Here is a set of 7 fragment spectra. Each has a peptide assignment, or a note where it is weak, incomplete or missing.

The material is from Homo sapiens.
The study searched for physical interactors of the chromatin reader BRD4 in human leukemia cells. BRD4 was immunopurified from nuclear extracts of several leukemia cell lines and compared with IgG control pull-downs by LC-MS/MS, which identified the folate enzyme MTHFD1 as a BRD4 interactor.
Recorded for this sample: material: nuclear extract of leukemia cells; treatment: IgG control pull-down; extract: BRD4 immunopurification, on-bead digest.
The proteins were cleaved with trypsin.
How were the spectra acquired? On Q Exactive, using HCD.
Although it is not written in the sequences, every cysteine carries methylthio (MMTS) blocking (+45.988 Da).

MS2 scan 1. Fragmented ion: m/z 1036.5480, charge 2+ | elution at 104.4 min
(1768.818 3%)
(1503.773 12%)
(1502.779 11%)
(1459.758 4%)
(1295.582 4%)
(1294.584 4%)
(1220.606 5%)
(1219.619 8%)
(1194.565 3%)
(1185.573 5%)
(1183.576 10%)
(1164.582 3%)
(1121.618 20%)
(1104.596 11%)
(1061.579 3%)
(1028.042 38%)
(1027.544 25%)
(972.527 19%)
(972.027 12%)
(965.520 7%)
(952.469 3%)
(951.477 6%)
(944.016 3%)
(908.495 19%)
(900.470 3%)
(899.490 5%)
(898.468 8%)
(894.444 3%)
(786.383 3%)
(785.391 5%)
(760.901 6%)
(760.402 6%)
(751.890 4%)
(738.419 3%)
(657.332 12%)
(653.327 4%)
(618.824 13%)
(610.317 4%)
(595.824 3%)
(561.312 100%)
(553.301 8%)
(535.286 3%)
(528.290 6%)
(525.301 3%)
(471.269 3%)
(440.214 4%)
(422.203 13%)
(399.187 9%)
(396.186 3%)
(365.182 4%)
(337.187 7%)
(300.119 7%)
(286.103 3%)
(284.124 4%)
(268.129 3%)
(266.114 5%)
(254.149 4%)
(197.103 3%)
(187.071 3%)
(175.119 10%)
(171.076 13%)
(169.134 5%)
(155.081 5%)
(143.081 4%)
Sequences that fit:
1. EGPVGLP(+15.99)GIDGRP(+15.99)GPIGPAGAR, probability 0.75
2. anything else, probability 0.25
Fragment ions:
(1768.818 3%) = unassigned
(1503.773 12%) = y16-17 iso1
(1502.779 11%) = y16-17
(1459.758 4%) = unassigned
(1295.582 4%) = unassigned
(1294.584 4%) = unassigned
(1220.606 5%) = unassigned
(1219.619 8%) = y13-17
(1194.565 3%) = unassigned
(1185.573 5%) = unassigned
(1183.576 10%) = unassigned
(1164.582 3%) = unassigned
(1121.618 20%) = y12
(1104.596 11%) = y12-17
(1061.579 3%) = unassigned
(1028.042 38%) = prec-17^2+
(1027.544 25%) = prec-18^2+
(972.527 19%) = y21^2+ iso1
(972.027 12%) = y21^2+
(965.520 7%) = unassigned
(952.469 3%) = unassigned
(951.477 6%) = b10
(944.016 3%) = unassigned
(908.495 19%) = y10
(900.470 3%) = unassigned
(899.490 5%) = unassigned
(898.468 8%) = unassigned
(894.444 3%) = unassigned
(786.383 3%) = unassigned
(785.391 5%) = unassigned
(760.901 6%) = y16^2+ iso1
(760.402 6%) = y16^2+
(751.890 4%) = y16-17^2+
(738.419 3%) = y8
(657.332 12%) = unassigned
(653.327 4%) = unassigned
(618.824 13%) = y13^2+
(610.317 4%) = y13-17^2+
(595.824 3%) = unassigned
(561.312 100%) = y12^2+
(553.301 8%) = b6
(535.286 3%) = b6-18
(528.290 6%) = y6
(525.301 3%) = a6
(471.269 3%) = y5
(440.214 4%) = b5
(422.203 13%) = b5-18
(399.187 9%) = internal-P(+15.99)GID
(396.186 3%) = unassigned
(365.182 4%) = b4-18
(337.187 7%) = unassigned
(300.119 7%) = unassigned
(286.103 3%) = unassigned
(284.124 4%) = b3
(268.129 3%) = internal-P(+15.99)GP
(266.114 5%) = b3-18
(254.149 4%) = internal-GPV
(197.103 3%) = unassigned
(187.071 3%) = b2
(175.119 10%) = y1
(171.076 13%) = internal-P(+15.99)G
(169.134 5%) = unassigned
(155.081 5%) = internal-GP
(143.081 4%) = internal-P(+15.99)G-28

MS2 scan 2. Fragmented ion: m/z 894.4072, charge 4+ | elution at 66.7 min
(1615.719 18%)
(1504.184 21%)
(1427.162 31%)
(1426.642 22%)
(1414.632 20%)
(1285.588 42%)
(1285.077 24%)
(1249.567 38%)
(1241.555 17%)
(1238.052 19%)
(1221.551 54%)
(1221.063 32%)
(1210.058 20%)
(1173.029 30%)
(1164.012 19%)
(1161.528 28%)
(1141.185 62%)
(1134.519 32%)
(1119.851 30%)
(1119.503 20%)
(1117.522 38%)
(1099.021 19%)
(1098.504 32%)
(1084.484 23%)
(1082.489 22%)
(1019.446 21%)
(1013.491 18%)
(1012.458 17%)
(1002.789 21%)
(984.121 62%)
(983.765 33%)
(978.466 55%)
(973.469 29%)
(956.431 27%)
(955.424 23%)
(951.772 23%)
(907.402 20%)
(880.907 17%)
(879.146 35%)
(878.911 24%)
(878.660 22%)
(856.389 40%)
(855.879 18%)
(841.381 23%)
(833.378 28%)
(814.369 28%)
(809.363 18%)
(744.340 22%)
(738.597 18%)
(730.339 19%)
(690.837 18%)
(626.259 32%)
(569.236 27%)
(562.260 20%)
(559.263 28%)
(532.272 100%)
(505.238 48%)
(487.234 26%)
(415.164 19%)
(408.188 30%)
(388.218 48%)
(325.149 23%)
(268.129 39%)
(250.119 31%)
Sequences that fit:
1. GPP(+15.99)GPM(+15.99)GPP(+15.99)GLAGP(+15.99)PGESGREGAP(+15.99)GAEGSP(+15.99)GRDGSP(+15.99)GAK, probability 0.20
2. GP(+15.99)PGPM(+15.99)GPP(+15.99)GLAGPP(+15.99)GESGREGAP(+15.99)GAEGSP(+15.99)GRDGSP(+15.99)GAK, probability 0.20
3. anything else, probability 0.60
The site of the modification is ambiguous.
Fragment ions (top candidate):
(1615.719 18%) = y18
(1504.184 21%) = unassigned
(1427.162 31%) = unassigned
(1426.642 22%) = y31^2+
(1414.632 20%) = unassigned
(1285.588 42%) = y28^2+ iso1
(1285.077 24%) = y28^2+
(1249.567 38%) = y27^2+
(1241.555 17%) = unassigned
(1238.052 19%) = unassigned
(1221.551 54%) = unassigned
(1221.063 32%) = y26^2+
(1210.058 20%) = unassigned
(1173.029 30%) = unassigned
(1164.012 19%) = unassigned
(1161.528 28%) = unassigned
(1141.185 62%) = unassigned
(1134.519 32%) = b13
(1119.851 30%) = unassigned
(1119.503 20%) = unassigned
(1117.522 38%) = y12
(1099.021 19%) = unassigned
(1098.504 32%) = unassigned
(1084.484 23%) = unassigned
(1082.489 22%) = unassigned
(1019.446 21%) = unassigned
(1013.491 18%) = unassigned
(1012.458 17%) = unassigned
(1002.789 21%) = y33^3+
(984.121 62%) = unassigned
(983.765 33%) = unassigned
(978.466 55%) = unassigned
(973.469 29%) = y10
(956.431 27%) = y10-17
(955.424 23%) = unassigned
(951.772 23%) = unassigned
(907.402 20%) = b20-17^2+
(880.907 17%) = unassigned
(879.146 35%) = unassigned
(878.911 24%) = unassigned
(878.660 22%) = unassigned
(856.389 40%) = unassigned
(855.879 18%) = unassigned
(841.381 23%) = unassigned
(833.378 28%) = y27^3+
(814.369 28%) = y26^3+
(809.363 18%) = unassigned
(744.340 22%) = y16^2+
(738.597 18%) = unassigned
(730.339 19%) = unassigned
(690.837 18%) = unassigned
(626.259 32%) = b7
(569.236 27%) = b6
(562.260 20%) = b7-64
(559.263 28%) = y12^2+
(532.272 100%) = y6
(505.238 48%) = b6-64
(487.234 26%) = y10^2+
(415.164 19%) = internal-P(+15.99)GPM(+15.99)
(408.188 30%) = unassigned
(388.218 48%) = y4
(325.149 23%) = b4
(268.129 39%) = b3
(250.119 31%) = b3-18

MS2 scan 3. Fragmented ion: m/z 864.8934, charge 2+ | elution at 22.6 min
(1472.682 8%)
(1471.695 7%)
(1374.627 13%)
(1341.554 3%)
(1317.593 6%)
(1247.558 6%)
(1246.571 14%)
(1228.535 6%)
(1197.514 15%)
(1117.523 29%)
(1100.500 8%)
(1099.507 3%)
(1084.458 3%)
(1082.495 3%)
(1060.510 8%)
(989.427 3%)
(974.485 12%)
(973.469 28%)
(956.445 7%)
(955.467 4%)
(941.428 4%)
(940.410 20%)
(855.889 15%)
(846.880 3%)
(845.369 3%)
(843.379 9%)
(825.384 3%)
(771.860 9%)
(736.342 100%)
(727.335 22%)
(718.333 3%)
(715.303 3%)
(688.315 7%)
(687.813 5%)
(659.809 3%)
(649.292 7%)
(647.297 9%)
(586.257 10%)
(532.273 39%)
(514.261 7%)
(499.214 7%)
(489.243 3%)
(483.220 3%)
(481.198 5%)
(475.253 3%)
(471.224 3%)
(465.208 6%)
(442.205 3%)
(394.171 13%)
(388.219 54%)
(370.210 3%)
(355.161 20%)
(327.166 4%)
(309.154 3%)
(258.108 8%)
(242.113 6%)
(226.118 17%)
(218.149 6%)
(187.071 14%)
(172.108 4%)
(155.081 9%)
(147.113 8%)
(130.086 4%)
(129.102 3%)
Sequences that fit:
1. EGAPGAEGSP(+15.99)GRDGSP(+15.99)GAK, probability 0.70
2. anything else, probability 0.30
Fragment ions:
(1472.682 8%) = unassigned
(1471.695 7%) = unassigned
(1374.627 13%) = y15
(1341.554 3%) = b15
(1317.593 6%) = y14
(1247.558 6%) = unassigned
(1246.571 14%) = y13
(1228.535 6%) = unassigned
(1197.514 15%) = b13
(1117.523 29%) = y12
(1100.500 8%) = y12-17
(1099.507 3%) = y12-18
(1084.458 3%) = unassigned
(1082.495 3%) = b12
(1060.510 8%) = y11
(989.427 3%) = unassigned
(974.485 12%) = unassigned
(973.469 28%) = y10
(956.445 7%) = y10-17
(955.467 4%) = y10-18
(941.428 4%) = unassigned
(940.410 20%) = unassigned
(855.889 15%) = prec-18^2+
(846.880 3%) = unassigned
(845.369 3%) = unassigned
(843.379 9%) = unassigned
(825.384 3%) = unassigned
(771.860 9%) = y17^2+
(736.342 100%) = y16^2+
(727.335 22%) = y16-18^2+
(718.333 3%) = unassigned
(715.303 3%) = unassigned
(688.315 7%) = y15^2+ iso1
(687.813 5%) = y15^2+
(659.809 3%) = unassigned
(649.292 7%) = unassigned
(647.297 9%) = y7
(586.257 10%) = internal-P(+15.99)GRDGS
(532.273 39%) = y6
(514.261 7%) = y6-18
(499.214 7%) = internal-PGAEGS
(489.243 3%) = unassigned
(483.220 3%) = b6
(481.198 5%) = unassigned
(475.253 3%) = y5
(471.224 3%) = unassigned
(465.208 6%) = b6-18
(442.205 3%) = internal-P(+15.99)GRD
(394.171 13%) = b5-18
(388.219 54%) = y4
(370.210 3%) = y4-18
(355.161 20%) = b4
(327.166 4%) = a4
(309.154 3%) = unassigned
(258.108 8%) = b3
(242.113 6%) = internal-P(+15.99)GA
(226.118 17%) = internal-GAP
(218.149 6%) = y2
(187.071 14%) = b2
(172.108 4%) = unassigned
(155.081 9%) = internal-PG
(147.113 8%) = y1
(130.086 4%) = y1-17
(129.102 3%) = y1-18

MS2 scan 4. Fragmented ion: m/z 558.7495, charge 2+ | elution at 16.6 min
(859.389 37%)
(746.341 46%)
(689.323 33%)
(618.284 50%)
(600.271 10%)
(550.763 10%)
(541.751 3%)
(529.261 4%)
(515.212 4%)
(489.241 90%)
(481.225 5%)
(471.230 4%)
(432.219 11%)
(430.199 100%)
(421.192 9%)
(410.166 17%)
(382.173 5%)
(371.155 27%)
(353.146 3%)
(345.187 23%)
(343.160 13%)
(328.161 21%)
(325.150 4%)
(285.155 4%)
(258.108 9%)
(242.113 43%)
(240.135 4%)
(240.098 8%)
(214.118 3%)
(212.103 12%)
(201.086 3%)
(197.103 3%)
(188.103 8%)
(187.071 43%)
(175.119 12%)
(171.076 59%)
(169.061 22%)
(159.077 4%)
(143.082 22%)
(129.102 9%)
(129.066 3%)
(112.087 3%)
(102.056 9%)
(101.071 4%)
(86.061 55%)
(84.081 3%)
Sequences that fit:
1. EGAP(+15.99)GAEGSP(+15.99)GR, probability 0.75
2. anything else, probability 0.25
Fragment ions:
(859.389 37%) = y9
(746.341 46%) = y8
(689.323 33%) = y7
(618.284 50%) = y6
(600.271 10%) = y6-18
(550.763 10%) = unassigned
(541.751 3%) = unassigned
(529.261 4%) = unassigned
(515.212 4%) = internal-P(+15.99)GAEGS
(489.241 90%) = y5
(481.225 5%) = unassigned
(471.230 4%) = y5-18
(432.219 11%) = y4
(430.199 100%) = y9^2+
(421.192 9%) = y9-18^2+
(410.166 17%) = b5-18
(382.173 5%) = unassigned
(371.155 27%) = b4
(353.146 3%) = b4-18
(345.187 23%) = y3
(343.160 13%) = a4
(328.161 21%) = y3-17
(325.150 4%) = unassigned
(285.155 4%) = unassigned
(258.108 9%) = b3
(242.113 43%) = internal-GAP(+15.99)
(240.135 4%) = unassigned
(240.098 8%) = b3-18
(214.118 3%) = unassigned
(212.103 12%) = unassigned
(201.086 3%) = internal-AE
(197.103 3%) = unassigned
(188.103 8%) = unassigned
(187.071 43%) = b2
(175.119 12%) = y1
(171.076 59%) = internal-P(+15.99)G
(169.061 22%) = b2-18
(159.077 4%) = a2
(143.082 22%) = internal-P(+15.99)G-28
(129.102 9%) = unassigned
(129.066 3%) = internal-GA
(112.087 3%) = immonium R-17
(102.056 9%) = a1
(101.071 4%) = internal-GA-28
(86.061 55%) = unassigned
(84.081 3%) = unassigned

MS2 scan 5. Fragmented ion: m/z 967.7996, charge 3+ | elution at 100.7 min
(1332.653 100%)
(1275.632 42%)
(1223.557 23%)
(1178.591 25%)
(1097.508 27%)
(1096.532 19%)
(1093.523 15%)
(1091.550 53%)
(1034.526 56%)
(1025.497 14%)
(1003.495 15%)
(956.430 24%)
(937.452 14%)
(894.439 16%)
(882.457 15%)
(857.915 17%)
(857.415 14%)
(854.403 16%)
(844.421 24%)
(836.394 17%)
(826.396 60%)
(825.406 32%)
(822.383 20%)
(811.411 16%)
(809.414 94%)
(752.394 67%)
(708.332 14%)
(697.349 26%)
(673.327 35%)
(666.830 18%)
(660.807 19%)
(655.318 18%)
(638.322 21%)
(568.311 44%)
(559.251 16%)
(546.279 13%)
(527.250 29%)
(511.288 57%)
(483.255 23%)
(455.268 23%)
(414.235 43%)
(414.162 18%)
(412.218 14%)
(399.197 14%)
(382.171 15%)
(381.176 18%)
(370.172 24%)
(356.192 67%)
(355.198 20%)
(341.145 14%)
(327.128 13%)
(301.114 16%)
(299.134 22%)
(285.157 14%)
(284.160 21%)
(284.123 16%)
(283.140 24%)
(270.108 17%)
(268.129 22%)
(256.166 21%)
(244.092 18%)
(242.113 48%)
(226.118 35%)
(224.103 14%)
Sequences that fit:
1. GDAGAPGAPGSQGAPGLQGMPGERGAAGLP(+15.99)GPK via the M+2 peak, probability 0.30
2. anything else, probability 0.70
Fragment ions:
(1332.653 100%) = unassigned
(1275.632 42%) = unassigned
(1223.557 23%) = unassigned
(1178.591 25%) = y26-18^2+
(1097.508 27%) = unassigned
(1096.532 19%) = unassigned
(1093.523 15%) = unassigned
(1091.550 53%) = unassigned
(1034.526 56%) = unassigned
(1025.497 14%) = unassigned
(1003.495 15%) = unassigned
(956.430 24%) = unassigned
(937.452 14%) = unassigned
(894.439 16%) = unassigned
(882.457 15%) = unassigned
(857.915 17%) = unassigned
(857.415 14%) = unassigned
(854.403 16%) = unassigned
(844.421 24%) = unassigned
(836.394 17%) = unassigned
(826.396 60%) = unassigned
(825.406 32%) = unassigned
(822.383 20%) = unassigned
(811.411 16%) = unassigned
(809.414 94%) = unassigned
(752.394 67%) = unassigned
(708.332 14%) = unassigned
(697.349 26%) = y15-17^2+
(673.327 35%) = unassigned
(666.830 18%) = unassigned
(660.807 19%) = unassigned
(655.318 18%) = unassigned
(638.322 21%) = unassigned
(568.311 44%) = unassigned
(559.251 16%) = unassigned
(546.279 13%) = unassigned
(527.250 29%) = unassigned
(511.288 57%) = unassigned
(483.255 23%) = unassigned
(455.268 23%) = unassigned
(414.235 43%) = y4
(414.162 18%) = unassigned
(412.218 14%) = unassigned
(399.197 14%) = unassigned
(382.171 15%) = unassigned
(381.176 18%) = unassigned
(370.172 24%) = unassigned
(356.192 67%) = unassigned
(355.198 20%) = y8-17^2+
(341.145 14%) = unassigned
(327.128 13%) = unassigned
(301.114 16%) = b4
(299.134 22%) = unassigned
(285.157 14%) = unassigned
(284.160 21%) = y3-17
(284.123 16%) = unassigned
(283.140 24%) = unassigned
(270.108 17%) = unassigned
(268.129 22%) = unassigned
(256.166 21%) = unassigned
(244.092 18%) = b3
(242.113 48%) = unassigned
(226.118 35%) = unassigned
(224.103 14%) = unassigned

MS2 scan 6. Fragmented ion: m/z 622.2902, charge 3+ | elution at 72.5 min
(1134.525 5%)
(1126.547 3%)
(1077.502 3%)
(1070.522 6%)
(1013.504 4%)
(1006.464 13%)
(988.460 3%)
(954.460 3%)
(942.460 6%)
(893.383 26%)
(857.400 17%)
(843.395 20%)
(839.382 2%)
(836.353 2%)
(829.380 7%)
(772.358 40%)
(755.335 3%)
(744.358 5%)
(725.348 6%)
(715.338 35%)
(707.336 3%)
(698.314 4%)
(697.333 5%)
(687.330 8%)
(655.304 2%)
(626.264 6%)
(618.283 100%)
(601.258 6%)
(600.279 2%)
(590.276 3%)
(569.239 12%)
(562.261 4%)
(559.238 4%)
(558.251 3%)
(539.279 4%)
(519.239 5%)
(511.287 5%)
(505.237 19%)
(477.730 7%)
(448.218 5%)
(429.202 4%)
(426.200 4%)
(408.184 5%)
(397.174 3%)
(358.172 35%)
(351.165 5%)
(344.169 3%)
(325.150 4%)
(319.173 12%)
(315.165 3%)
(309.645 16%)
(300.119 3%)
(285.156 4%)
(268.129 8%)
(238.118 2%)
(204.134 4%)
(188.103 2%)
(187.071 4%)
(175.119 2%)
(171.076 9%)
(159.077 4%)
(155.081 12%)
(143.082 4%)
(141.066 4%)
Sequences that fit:
1. GPP(+15.99)GPM(+15.99)GP(+15.99)P(+15.99)GLAGPP(+15.99)GESGR, probability 0.50
2. GPP(+15.99)GP(+15.99)MGP(+15.99)P(+15.99)GLAGPP(+15.99)GESGR, probability 0.20
3. anything else, probability 0.30
The site of the modification is ambiguous.
Fragment ions (top candidate):
(1134.525 5%) = unassigned
(1126.547 3%) = y12
(1077.502 3%) = unassigned
(1070.522 6%) = unassigned
(1013.504 4%) = y11
(1006.464 13%) = unassigned
(988.460 3%) = unassigned
(954.460 3%) = unassigned
(942.460 6%) = unassigned
(893.383 26%) = unassigned
(857.400 17%) = unassigned
(843.395 20%) = y9
(839.382 2%) = unassigned
(836.353 2%) = unassigned
(829.380 7%) = unassigned
(772.358 40%) = y8
(755.335 3%) = y8-17
(744.358 5%) = unassigned
(725.348 6%) = unassigned
(715.338 35%) = y7
(707.336 3%) = unassigned
(698.314 4%) = y7-17
(697.333 5%) = unassigned
(687.330 8%) = unassigned
(655.304 2%) = unassigned
(626.264 6%) = b7
(618.283 100%) = y6
(601.258 6%) = y6-17
(600.279 2%) = y6-18
(590.276 3%) = unassigned
(569.239 12%) = b6
(562.261 4%) = b7-64
(559.238 4%) = unassigned
(558.251 3%) = unassigned
(539.279 4%) = unassigned
(519.239 5%) = unassigned
(511.287 5%) = unassigned
(505.237 19%) = y5
(477.730 7%) = unassigned
(448.218 5%) = y4
(429.202 4%) = unassigned
(426.200 4%) = unassigned
(408.184 5%) = unassigned
(397.174 3%) = internal-PP(+15.99)GE
(358.172 35%) = y7^2+
(351.165 5%) = unassigned
(344.169 3%) = unassigned
(325.150 4%) = b4
(319.173 12%) = y3
(315.165 3%) = unassigned
(309.645 16%) = y6^2+
(300.119 3%) = internal-P(+15.99)GE
(285.156 4%) = unassigned
(268.129 8%) = b3
(238.118 2%) = unassigned
(204.134 4%) = unassigned
(188.103 2%) = unassigned
(187.071 4%) = internal-GE
(175.119 2%) = y1
(171.076 9%) = internal-P(+15.99)G
(159.077 4%) = internal-GE-28
(155.081 12%) = b2
(143.082 4%) = internal-P(+15.99)G-28
(141.066 4%) = unassigned

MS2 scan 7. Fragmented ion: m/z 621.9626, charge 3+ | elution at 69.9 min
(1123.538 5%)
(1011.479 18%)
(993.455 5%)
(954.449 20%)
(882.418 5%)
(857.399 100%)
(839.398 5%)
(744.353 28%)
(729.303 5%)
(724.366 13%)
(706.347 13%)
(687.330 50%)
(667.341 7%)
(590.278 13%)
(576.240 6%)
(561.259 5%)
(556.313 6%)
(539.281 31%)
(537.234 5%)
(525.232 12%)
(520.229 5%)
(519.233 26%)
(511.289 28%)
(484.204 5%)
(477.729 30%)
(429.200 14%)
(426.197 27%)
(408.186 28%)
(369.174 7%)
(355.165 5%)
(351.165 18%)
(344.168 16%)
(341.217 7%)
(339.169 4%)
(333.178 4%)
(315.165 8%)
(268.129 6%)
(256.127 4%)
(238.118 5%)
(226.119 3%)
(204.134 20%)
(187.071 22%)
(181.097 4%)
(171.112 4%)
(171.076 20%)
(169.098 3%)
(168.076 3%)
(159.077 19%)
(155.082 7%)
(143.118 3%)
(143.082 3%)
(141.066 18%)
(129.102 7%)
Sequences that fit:
1. GEP(+15.99)GP(+15.99)VGVQGPP(+15.99)GPAGEEGK, probability 0.65
2. anything else, probability 0.35
Fragment ions:
(1123.538 5%) = unassigned
(1011.479 18%) = y11
(993.455 5%) = y11-18
(954.449 20%) = y10
(882.418 5%) = unassigned
(857.399 100%) = y9
(839.398 5%) = y18^2+
(744.353 28%) = y8
(729.303 5%) = unassigned
(724.366 13%) = unassigned
(706.347 13%) = unassigned
(687.330 50%) = y7
(667.341 7%) = unassigned
(590.278 13%) = y6
(576.240 6%) = unassigned
(561.259 5%) = y12-18^2+
(556.313 6%) = unassigned
(539.281 31%) = internal-P(+15.99)GP(+15.99)VGV
(537.234 5%) = unassigned
(525.232 12%) = internal-P(+15.99)GPAGE
(520.229 5%) = unassigned
(519.233 26%) = unassigned
(511.289 28%) = unassigned
(484.204 5%) = internal-PAGEE
(477.729 30%) = y10^2+
(429.200 14%) = y9^2+
(426.197 27%) = unassigned
(408.186 28%) = unassigned
(369.174 7%) = unassigned
(355.165 5%) = unassigned
(351.165 18%) = unassigned
(344.168 16%) = y7^2+
(341.217 7%) = unassigned
(339.169 4%) = internal-P(+15.99)GPA
(333.178 4%) = y3
(315.165 8%) = y3-18
(268.129 6%) = internal-GPP(+15.99)
(256.127 4%) = unassigned
(238.118 5%) = unassigned
(226.119 3%) = internal-GPA
(204.134 20%) = y2
(187.071 22%) = b2
(181.097 4%) = unassigned
(171.112 4%) = unassigned
(171.076 20%) = internal-P(+15.99)G
(169.098 3%) = internal-PA
(168.076 3%) = unassigned
(159.077 19%) = a2
(155.082 7%) = internal-GP
(143.118 3%) = unassigned
(143.082 3%) = internal-P(+15.99)G-28
(141.066 18%) = unassigned
(129.102 7%) = y1-18